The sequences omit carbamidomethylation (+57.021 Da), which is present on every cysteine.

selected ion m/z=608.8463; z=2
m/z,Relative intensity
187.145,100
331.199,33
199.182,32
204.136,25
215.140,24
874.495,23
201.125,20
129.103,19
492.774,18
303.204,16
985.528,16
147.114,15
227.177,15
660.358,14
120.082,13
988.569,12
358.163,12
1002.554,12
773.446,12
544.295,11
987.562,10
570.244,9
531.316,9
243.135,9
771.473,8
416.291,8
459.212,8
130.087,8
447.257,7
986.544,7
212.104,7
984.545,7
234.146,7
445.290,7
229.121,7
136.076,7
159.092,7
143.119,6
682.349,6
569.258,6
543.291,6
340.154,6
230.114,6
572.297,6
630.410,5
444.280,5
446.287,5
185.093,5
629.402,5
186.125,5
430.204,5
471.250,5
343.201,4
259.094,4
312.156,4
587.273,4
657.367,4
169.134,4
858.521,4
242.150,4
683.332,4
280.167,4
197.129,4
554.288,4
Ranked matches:
- TLQTLEDIVGK	0.99
Elemental formula: C53H93N13O19
Bonds covered: 9 of 10
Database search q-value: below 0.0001
Interpreted peaks: y1 +K at 147.114 | y2 +G at 204.136 | y3 +V at 303.204 | y4 +I at 416.291 | y5 +D at 531.316 | y6 +E at 660.358 | y7 +L at 773.446 | y8 +T at 874.495 | y9 +Q at 1002.554 | b2 +TL at 215.140 | b3 +Q at 343.201 | y1-H2O at 129.103 | y1-NH3 at 130.087 | y2-H2O at 186.125 | y9-H2O at 984.545 | y9-NH3 at 985.528 | y9-H2O^2+ at 492.774 | b2-H2O at 197.129 | a2 at 187.145 | internal-DI-CO at 201.125 | internal-QT-H2O at 212.104 | internal-DI at 229.121 | internal-QT at 230.114 | internal-LQ at 242.150 | internal-LE at 243.135 | internal-LED-H2O at 340.154 | internal-LED at 358.163 | internal-TLED at 459.212 | internal-LEDI at 471.250

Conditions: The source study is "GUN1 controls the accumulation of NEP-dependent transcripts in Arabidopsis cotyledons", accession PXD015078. Organism of origin: Arabidopsis thaliana. Sample conditions: strain: Col-0; genotype: wild type; material: seedlings (cotyledons); treatment: lincomycin; time: 6 days after sowing; extract: soluble protein fraction. Digestion of the proteins employed trypsin. The measurements were made on Q Exactive.